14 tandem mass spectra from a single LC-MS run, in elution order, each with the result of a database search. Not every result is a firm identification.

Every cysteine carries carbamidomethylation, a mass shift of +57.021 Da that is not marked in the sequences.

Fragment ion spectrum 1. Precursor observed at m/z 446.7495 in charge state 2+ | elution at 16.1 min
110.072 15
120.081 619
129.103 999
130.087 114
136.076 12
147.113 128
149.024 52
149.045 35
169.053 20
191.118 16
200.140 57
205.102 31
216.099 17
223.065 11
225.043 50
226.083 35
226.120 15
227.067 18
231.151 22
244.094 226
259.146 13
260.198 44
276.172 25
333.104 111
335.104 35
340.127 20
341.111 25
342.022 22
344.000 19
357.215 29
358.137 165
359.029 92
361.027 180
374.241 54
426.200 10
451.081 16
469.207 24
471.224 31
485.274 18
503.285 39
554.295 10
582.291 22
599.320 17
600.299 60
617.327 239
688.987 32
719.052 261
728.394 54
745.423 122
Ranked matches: {"FKNENIK": "99%"}
Cleavages seen: 6 of 6
Protein: TDP-N-acetylfucosamine:lipid II N-acetylfucosaminyltransferase (TPHV1_10082, A0A0B7GPC7)
Location: 200-206
Order not fixed by the main ion series: none
Ions assigned: 120.081 immonium F | 129.103 y1-H2O | 130.087 y1-NH3 | 147.113 y1 | 259.146 b2-NH3 | 260.198 y2 | 276.172 b2 | 340.127 internal NEN-H2O | 357.215 y3-NH3 | 358.137 internal NEN | 374.241 y3 | 471.224 internal NENI | 485.274 y4-H2O | 503.285 y4 | 599.320 y5-H2O | 600.299 y5-NH3 | 617.327 y5 | 728.394 y6-NH3 | 745.423 y6

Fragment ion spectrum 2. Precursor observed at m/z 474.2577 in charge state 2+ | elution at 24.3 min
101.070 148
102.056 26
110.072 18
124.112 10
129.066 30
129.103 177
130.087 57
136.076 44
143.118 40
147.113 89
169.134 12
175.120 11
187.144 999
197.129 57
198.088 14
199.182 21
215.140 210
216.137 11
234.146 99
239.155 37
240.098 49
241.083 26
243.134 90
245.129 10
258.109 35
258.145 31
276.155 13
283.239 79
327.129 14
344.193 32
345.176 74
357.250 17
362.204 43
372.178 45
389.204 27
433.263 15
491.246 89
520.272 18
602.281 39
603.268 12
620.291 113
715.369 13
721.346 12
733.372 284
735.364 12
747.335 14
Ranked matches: {"TILEEQSK": "99%"}
Cleavages seen: 6 of 7
Protein: Efflux ABC transporter, permease protein (FUT82_12185, A0A0B7GX42)
Location: 262-269
Order not fixed by the main ion series: T1-I2
Ions assigned: 101.070 immonium Q | 102.056 immonium E | 129.103 y1-H2O | 130.087 y1-NH3 | 147.113 y1 | 187.144 a2 | 197.129 b2-H2O | 215.140 b2 | 216.137 y2-H2O | 234.146 y2 | 240.098 internal EQ-H2O | 243.134 internal LE | 258.109 internal EQ | 344.193 y3-H2O | 345.176 y3-NH3 | 362.204 y3 | 372.178 internal LEE | 491.246 y4 | 602.281 y5-H2O | 603.268 y5-NH3 | 620.291 y5 | 715.369 y6-H2O | 733.372 y6

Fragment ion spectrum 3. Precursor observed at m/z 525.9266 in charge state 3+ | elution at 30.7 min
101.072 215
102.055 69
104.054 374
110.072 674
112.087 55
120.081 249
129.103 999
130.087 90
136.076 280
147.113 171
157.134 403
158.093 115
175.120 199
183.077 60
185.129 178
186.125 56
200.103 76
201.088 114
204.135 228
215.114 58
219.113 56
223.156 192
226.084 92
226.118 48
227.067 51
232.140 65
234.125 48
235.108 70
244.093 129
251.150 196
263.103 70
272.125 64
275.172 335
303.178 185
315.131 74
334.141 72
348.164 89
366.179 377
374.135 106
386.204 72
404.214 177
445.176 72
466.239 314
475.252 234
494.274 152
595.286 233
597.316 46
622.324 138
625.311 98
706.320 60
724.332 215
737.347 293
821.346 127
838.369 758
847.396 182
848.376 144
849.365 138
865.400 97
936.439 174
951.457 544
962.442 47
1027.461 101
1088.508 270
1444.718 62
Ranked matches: {"MKDLHINEEYAGR": "99%"}
Cleavages seen: 10 of 12
Protein: Component of SufBCD complex, ATP-binding component of ABC superfamily (sufC, A0A0B7GTI4)
Location: 127-139
Order not fixed by the main ion series: K2-L4
Ions assigned: 102.055 immonium E | 104.054 immonium M | 110.072 immonium H | 112.087 immonium R-NH3 | 136.076 immonium Y | 158.093 y1-NH3 | 175.120 y1 | 215.114 y2-NH3 | 232.140 y2 | 303.178 y3 | 366.179 internal DLH | 466.239 y4 | 494.274 internal KDLH | 595.286 y5 | 597.316 a5 | 625.311 b5 | 706.320 y6-H2O | 724.332 y6 | 821.346 y7-NH3 | 838.369 y7 | 951.457 y8 | 1088.508 y9 | 1444.718 y12
Another precursor seems to contribute: LAQDFAEAGK/2 at m/z 525.27, with 147.113 y1 | 185.129 b2 | 204.135 y2 | 275.172 y3 | 404.214 y4 | 475.252 y5 | 622.324 y6 | 737.347 y7 | 865.400 y8 | 936.439 y9

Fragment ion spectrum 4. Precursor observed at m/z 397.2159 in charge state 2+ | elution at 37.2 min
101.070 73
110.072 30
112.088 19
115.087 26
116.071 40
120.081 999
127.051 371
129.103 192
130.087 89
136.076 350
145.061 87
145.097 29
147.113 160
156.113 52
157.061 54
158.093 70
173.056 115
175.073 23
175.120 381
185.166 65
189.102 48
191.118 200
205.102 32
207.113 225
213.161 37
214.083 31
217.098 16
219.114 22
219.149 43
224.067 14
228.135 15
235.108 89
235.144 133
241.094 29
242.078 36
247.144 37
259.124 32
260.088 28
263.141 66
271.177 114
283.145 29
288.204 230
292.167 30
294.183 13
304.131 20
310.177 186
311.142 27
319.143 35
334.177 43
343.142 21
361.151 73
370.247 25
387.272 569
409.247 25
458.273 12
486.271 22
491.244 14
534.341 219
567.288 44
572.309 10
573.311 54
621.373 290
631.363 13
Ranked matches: {"GDSFVLR": "99%"}
Cleavages seen: 5 of 6
Order not fixed by the main ion series: G1-D2
Ions assigned: 112.088 immonium R-NH3 | 120.081 immonium F | 145.061 a2 | 158.093 y1-NH3 | 173.056 b2 | 175.120 y1 | 185.166 internal VL-CO | 207.113 internal SF-CO | 213.161 internal VL | 217.098 internal SF-H2O | 219.149 internal FV-CO | 235.108 internal SF | 242.078 b3-H2O | 247.144 internal FV | 260.088 b3 | 271.177 y2-NH3 | 288.204 y2 | 334.177 internal SFV | 370.247 y3-NH3 | 387.272 y3 | 534.341 y4 | 621.373 y5

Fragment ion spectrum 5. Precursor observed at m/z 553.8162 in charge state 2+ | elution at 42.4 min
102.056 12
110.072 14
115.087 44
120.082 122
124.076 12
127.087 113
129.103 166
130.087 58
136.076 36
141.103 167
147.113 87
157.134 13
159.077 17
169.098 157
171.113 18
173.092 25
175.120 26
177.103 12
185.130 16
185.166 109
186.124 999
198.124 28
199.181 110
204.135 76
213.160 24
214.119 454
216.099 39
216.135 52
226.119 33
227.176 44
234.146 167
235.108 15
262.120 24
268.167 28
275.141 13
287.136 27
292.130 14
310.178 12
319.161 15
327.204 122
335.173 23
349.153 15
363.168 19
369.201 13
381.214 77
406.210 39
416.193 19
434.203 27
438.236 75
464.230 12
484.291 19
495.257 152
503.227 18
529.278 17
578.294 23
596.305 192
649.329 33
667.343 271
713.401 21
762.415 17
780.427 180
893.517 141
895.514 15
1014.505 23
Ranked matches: {"NVIIATGGFSK": "99%"}
Cleavages seen: 9 of 10
Protein: Urocanate reductase (FUT82_04145, A0A0B7GRK1)
Location: 321-331
Order not fixed by the main ion series: N1-V2
Ions assigned: 120.082 immonium F | 129.103 y1-H2O | 130.087 y1-NH3 | 147.113 y1 | 157.134 internal IA-CO | 159.077 internal TG | 173.092 internal AT | 185.130 internal IA | 185.166 internal VI-CO | 186.124 a2 | 199.181 internal II-CO | 213.160 internal VI | 214.119 b2 | 216.099 internal TGG | 216.135 y2-H2O | 227.176 internal II | 234.146 y2 | 235.108 internal FS | 262.120 internal GGF | 287.136 internal ATGG | 292.130 internal GFS | 310.178 b3-NH3 | 327.204 b3 | 349.153 internal GGFS | 363.168 internal TGGF | 381.214 y3 | 438.236 y4 | 495.257 y5 | 578.294 y6-H2O | 596.305 y6 | 649.329 y7-H2O | 667.343 y7 | 762.415 y8-H2O | 780.427 y8 | 893.517 y9

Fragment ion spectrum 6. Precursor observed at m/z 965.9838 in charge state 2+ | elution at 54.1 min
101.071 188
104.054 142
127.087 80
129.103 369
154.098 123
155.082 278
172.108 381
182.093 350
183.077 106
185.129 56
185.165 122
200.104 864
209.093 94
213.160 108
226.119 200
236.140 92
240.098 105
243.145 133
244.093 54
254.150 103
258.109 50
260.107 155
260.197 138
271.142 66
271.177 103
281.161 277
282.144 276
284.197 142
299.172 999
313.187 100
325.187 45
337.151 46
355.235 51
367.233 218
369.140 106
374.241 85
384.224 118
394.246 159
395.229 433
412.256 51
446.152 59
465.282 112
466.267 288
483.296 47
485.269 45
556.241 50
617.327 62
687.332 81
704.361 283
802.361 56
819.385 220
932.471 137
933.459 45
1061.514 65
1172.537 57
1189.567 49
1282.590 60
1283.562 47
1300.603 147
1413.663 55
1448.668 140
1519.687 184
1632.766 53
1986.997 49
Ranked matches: {"QAVLAMQQELDSNENKL": "99%"}
Cleavages seen: 12 of 16
Protein: N5-carboxyaminoimidazole ribonucleotide mutase (purE, A0A0B7GTV9)
Location: 148-164
Order not fixed by the main ion series: Q1-A2, M6-Q7, N13-E14, K16-L17
Ions assigned: 101.071 a1 | 104.054 immonium M | 172.108 a2 | 182.093 b2-H2O | 183.077 b2-NH3 | 185.129 internal LA | 185.165 internal VL-CO | 200.104 b2 | 213.160 internal VL | 240.098 internal QE-H2O | 243.145 internal NK | 244.093 internal NE | 258.109 internal QE | 260.107 internal MQ | 260.197 y2 | 271.177 a3 | 281.161 b3-H2O | 282.144 b3-NH3 | 284.197 internal AVL | 299.172 b3 | 355.235 internal AVLA | 374.241 y3 | 394.246 b4-H2O | 395.229 b4-NH3 | 412.256 b4 | 446.152 internal DSNE | 465.282 b5-H2O | 466.267 b5-NH3 | 483.296 b5 | 485.269 y4-H2O | 617.327 y5 | 687.332 y6-NH3 | 704.361 y6 | 802.361 y7-NH3 | 819.385 y7 | 932.471 y8 | 1061.514 y9 | 1172.537 y10-NH3 | 1189.567 y10 | 1300.603 y11-NH3 | 1448.668 y12

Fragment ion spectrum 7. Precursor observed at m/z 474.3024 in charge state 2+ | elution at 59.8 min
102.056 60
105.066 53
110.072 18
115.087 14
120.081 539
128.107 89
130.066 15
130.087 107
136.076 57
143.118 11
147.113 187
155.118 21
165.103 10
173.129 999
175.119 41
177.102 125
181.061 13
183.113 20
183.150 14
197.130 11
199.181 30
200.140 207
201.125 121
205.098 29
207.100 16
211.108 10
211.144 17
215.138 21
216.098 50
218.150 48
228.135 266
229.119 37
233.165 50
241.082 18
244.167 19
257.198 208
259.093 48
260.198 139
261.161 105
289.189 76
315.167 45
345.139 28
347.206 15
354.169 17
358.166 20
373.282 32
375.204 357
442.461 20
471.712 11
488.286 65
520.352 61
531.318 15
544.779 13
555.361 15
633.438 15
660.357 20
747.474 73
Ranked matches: {"SINIFIIK": "99%"}
Cleavages seen: 6 of 7
Protein: MBL fold metallo-hydrolase (FUT82_04235, A0A0B7GTR1)
Location: 22-29
Order not fixed by the main ion series: S1-I2
Ions assigned: 120.081 immonium F | 130.087 y1-NH3 | 147.113 y1 | 173.129 a2 | 183.113 b2-H2O | 200.140 internal IN-CO | 201.125 b2 | 228.135 internal IN | 233.165 internal IF-CO | 260.198 y2 | 261.161 internal IF | 315.167 b3 | 373.282 y3 | 375.204 internal NIF | 488.286 internal INIF | 520.352 y4 | 633.438 y5 | 747.474 y6

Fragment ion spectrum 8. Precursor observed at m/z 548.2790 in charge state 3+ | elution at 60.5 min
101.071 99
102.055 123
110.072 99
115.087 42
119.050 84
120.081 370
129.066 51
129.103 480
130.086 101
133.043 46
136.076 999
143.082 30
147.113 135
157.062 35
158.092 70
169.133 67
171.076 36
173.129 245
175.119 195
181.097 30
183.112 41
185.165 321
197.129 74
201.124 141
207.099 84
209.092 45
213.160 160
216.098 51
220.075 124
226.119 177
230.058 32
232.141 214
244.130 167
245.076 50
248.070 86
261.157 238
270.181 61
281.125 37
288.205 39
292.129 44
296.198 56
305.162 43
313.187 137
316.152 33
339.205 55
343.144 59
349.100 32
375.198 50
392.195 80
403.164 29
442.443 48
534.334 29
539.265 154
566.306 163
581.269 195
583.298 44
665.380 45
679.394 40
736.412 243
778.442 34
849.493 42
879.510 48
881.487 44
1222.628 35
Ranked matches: {"IVGVSLDEYQFMNK": "90%"}
Cleavages seen: 6 of 13
Protein: FMN-binding protein (FUT82_10680, A0A0B7GSV5)
Location: 57-70
Order not fixed by the main ion series: I1-V2, V4-Q10
Ions assigned: 101.071 immonium Q | 102.055 immonium E | 120.081 immonium F | 129.103 y1-H2O | 130.086 y1-NH3 | 136.076 immonium Y | 147.113 y1 | 185.165 a2 | 213.160 b2 | 244.130 y2-NH3 | 261.157 y2 | 270.181 b3 | 316.152 internal SLD | 392.195 y3 | 539.265 y4

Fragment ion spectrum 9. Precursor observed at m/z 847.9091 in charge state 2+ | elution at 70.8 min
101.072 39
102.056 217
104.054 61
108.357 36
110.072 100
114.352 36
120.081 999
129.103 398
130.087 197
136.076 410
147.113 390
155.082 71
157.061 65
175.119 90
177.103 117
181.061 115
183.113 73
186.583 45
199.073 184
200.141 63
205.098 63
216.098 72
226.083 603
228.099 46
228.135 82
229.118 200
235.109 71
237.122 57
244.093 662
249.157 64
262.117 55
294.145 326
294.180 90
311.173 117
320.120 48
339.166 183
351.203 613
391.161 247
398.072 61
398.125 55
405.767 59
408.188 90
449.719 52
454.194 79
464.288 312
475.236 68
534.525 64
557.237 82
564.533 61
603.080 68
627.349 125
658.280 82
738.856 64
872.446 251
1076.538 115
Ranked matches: {"ENLDFGFGSTYIGFK": "99%"}
Cleavages seen: 8 of 14
Protein: Metallophosphoesterase (FUT82_07445, A0A0B7H072)
Location: 81-95
Order not fixed by the main ion series: E1-N2, L3-F5, G6-F7, G8-T10
Ions assigned: 102.056 a1 | 120.081 immonium F | 129.103 y1-H2O | 130.087 y1-NH3 | 136.076 immonium Y | 147.113 y1 | 177.103 internal FG-CO | 200.141 internal NL-CO | 205.098 internal FG | 216.098 a2 | 226.083 b2-H2O | 228.135 internal NL | 229.118 internal LD | 244.093 b2 | 262.117 internal GFG | 294.180 y2 | 339.166 b3-H2O | 351.203 y3 | 454.194 b4-H2O | 464.288 y4 | 627.349 y5 | 658.280 b6-H2O | 872.446 y8 | 1076.538 y10

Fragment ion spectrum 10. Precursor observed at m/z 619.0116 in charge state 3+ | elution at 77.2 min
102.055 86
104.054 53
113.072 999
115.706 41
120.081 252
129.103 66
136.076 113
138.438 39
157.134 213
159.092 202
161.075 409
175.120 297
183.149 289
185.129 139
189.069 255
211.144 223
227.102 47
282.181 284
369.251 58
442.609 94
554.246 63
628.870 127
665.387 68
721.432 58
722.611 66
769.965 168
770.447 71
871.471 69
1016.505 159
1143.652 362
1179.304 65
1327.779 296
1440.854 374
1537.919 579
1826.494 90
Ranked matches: {"GMEPLAIALATIDEVRR": "90%"}
Cleavages seen: 7 of 16
Protein: Alcohol dehydrogenase, iron-dependent (FUT82_01120, A0A0B7GWS6)
Location: 312-328
Order not fixed by the main ion series: G1-M2, A8-R16
Ions assigned: 102.055 immonium E | 104.054 immonium M | 157.134 internal LA-CO | 161.075 a2 | 175.120 y1 | 183.149 internal PL-CO | 185.129 internal LA | 189.069 b2 | 211.144 internal PL | 227.102 internal EP | 282.181 internal PLA | 369.251 internal LAIA | 628.870 y11^2+ | 871.471 y7-NH3 | 1143.652 y10 | 1327.779 y12 | 1440.854 y13 | 1537.919 y14

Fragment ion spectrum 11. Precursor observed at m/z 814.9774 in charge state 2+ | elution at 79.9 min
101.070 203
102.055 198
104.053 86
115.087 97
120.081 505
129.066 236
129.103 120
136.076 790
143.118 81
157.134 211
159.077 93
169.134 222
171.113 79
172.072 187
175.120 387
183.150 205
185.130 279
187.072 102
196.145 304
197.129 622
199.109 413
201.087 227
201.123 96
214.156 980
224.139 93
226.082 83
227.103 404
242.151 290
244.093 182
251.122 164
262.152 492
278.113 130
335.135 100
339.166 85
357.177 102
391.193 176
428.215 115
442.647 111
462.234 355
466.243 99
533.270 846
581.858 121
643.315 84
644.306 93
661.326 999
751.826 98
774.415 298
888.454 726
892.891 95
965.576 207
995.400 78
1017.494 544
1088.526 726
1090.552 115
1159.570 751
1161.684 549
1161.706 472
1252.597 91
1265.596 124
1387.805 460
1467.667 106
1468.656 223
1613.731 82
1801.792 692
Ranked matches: {"QIPEPVLQGLFFLK": "60%"}
Ions assigned: 101.070 a1 | 102.055 immonium E | 120.081 immonium F | 129.103 y1-H2O | 214.156 a2 | 224.139 b2-H2O | 242.151 b2 | 965.576 y8 | 1161.706 y10 | 1387.805 y12
Another precursor seems to contribute: ADLGAYQNRFEMAYNGIAIAAENLQAAESR/4 at m/z 815.15, with 175.120 y1 | 187.072 b2 | 262.152 y2 | 357.177 b4 | 391.193 y3 | 428.215 b5 | 462.234 y4 | 533.270 y5 | 661.326 y6 | 774.415 y7 | 888.454 y8 | 1017.494 y9 | 1088.526 y10 | 1159.570 y11 | 1265.596 b11 | 1467.667 b13 | 1801.792 b16

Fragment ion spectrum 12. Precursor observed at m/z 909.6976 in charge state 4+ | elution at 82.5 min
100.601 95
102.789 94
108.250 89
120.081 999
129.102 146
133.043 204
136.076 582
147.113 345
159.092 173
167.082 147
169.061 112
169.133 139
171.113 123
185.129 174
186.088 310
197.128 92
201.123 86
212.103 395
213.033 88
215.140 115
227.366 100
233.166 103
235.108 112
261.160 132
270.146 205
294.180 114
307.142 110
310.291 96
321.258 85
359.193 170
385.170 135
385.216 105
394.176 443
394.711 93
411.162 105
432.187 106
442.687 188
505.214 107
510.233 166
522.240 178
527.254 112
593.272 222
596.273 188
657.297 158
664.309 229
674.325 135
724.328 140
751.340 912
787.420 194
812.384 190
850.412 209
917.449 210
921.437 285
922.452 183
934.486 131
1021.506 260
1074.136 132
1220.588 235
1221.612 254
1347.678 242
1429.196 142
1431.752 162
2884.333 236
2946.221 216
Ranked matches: {"QGANGVFIFSDCAVIPNPSAEQLADIAVSAAQSCK": "90%"}
Cleavages seen: 16 of 34
Protein: Phosphate acetyltransferase (pta, A0A0B7GS72)
Location: 163-197
Order not fixed by the main ion series: Q1-G2, A3-V6, D11-L23, A24-I26
Ions assigned: 120.081 immonium F | 129.102 y1-H2O | 133.043 immonium C(cam) | 147.113 y1 | 169.061 b2-NH3 | 171.113 internal AV | 185.129 internal LA | 186.088 b2 | 212.103 internal PN | 233.166 internal FI-CO | 235.108 internal FS | 261.160 internal FI | 307.142 y2 | 385.170 internal PSAE | 394.176 y3 | 411.162 b5-NH3 | 505.214 y4-NH3 | 510.233 b6-NH3 | 522.240 y4 | 527.254 b6 | 593.272 y5 | 657.297 b7-NH3 | 664.309 y6 | 674.325 b7 | 751.340 y7 | 787.420 b8 | 850.412 y8 | 917.449 b9-NH3 | 921.437 y9 | 934.486 b9 | 1021.506 b10 | 1220.588 y12

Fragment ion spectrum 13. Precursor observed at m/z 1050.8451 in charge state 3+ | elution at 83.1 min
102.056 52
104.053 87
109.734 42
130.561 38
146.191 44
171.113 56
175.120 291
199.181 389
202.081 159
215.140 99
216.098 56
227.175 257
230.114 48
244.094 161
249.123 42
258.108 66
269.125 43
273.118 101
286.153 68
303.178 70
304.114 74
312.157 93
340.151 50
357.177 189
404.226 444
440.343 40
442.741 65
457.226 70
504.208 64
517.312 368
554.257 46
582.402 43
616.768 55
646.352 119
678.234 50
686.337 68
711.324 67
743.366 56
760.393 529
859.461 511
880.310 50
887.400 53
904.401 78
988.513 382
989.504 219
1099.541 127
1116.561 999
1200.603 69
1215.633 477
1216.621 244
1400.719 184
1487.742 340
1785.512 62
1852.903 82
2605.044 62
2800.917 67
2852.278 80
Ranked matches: {"VITDSM[Oxidation]NEMASGAVQISNAVQEVNEITQR": "45%", "VITDSMNEM[Oxidation]ASGAVQISNAVQEVNEITQR": "45%"}
Ions assigned under the best match: 102.056 immonium E | 104.053 immonium M | 171.113 internal AV | 175.120 y1 | 202.081 internal SN | 215.140 internal IT | 216.098 internal ASG | 230.114 internal TQ | 244.094 internal NE | 258.108 internal QE | 273.118 internal SNA | 286.153 y2-NH3 | 303.178 y2 | 304.114 internal TDS | 357.177 internal VQE | 404.226 y3 | 517.312 y4 | 646.352 y5 | 743.366 y6-NH3 | 760.393 y6 | 859.461 y7 | 988.513 y8 | 1099.541 y9-NH3 | 1116.561 y9 | 1215.633 y10 | 1400.719 y12 | 1487.742 y13

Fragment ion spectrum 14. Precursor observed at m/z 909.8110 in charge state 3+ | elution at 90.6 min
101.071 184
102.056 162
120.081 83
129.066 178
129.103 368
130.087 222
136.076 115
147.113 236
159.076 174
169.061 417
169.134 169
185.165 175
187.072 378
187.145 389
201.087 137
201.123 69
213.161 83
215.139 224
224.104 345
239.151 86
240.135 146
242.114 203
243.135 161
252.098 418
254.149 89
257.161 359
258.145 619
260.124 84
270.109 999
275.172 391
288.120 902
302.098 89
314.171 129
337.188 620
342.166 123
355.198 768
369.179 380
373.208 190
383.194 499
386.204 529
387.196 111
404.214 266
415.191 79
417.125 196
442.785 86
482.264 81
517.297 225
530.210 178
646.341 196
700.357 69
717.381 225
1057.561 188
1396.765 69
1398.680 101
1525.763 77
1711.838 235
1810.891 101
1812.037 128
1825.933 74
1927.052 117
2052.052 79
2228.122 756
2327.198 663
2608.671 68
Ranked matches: {"EGTIVDADDLINSLRDVALAEIEQK": "99%"}
Cleavages seen: 12 of 24
Protein: Arginine--tRNA ligase (argS, A0AAE6IVN8)
Location: 392-416
Order not fixed by the main ion series: E1-G2, D6-D8, L10-L19
Ions assigned: 101.071 immonium Q | 102.056 a1 | 129.103 y1-H2O | 130.087 y1-NH3 | 147.113 y1 | 159.076 a2 | 169.061 b2-H2O | 185.165 internal IV-CO | 187.072 b2 | 187.145 internal TI-CO | 201.087 internal AE | 201.123 internal SL | 213.161 internal IV | 215.139 internal TI | 243.135 internal EI | 257.161 y2-H2O | 258.145 y2-NH3 | 260.124 a3 | 270.109 b3-H2O | 275.172 y2 | 288.120 b3 | 302.098 internal DAD | 314.171 internal LAE | 383.194 b4-H2O | 386.204 y3-H2O | 404.214 y3 | 417.125 internal DADD | 482.264 b5-H2O | 517.297 y4 | 646.341 y5 | 700.357 y6-NH3 | 717.381 y6 | 1812.037 y16 | 1927.052 y17 | 2228.122 y20 | 2327.198 y21

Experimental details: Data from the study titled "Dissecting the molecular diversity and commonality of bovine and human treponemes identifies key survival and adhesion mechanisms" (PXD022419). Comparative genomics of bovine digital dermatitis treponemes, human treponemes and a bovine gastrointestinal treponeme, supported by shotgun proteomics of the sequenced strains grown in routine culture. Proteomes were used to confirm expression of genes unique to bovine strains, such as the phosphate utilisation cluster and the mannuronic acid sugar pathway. Sample conditions: material: cell pellet. Digestion enzyme: trypsin. Measurements were performed with Q Exactive as the instrument.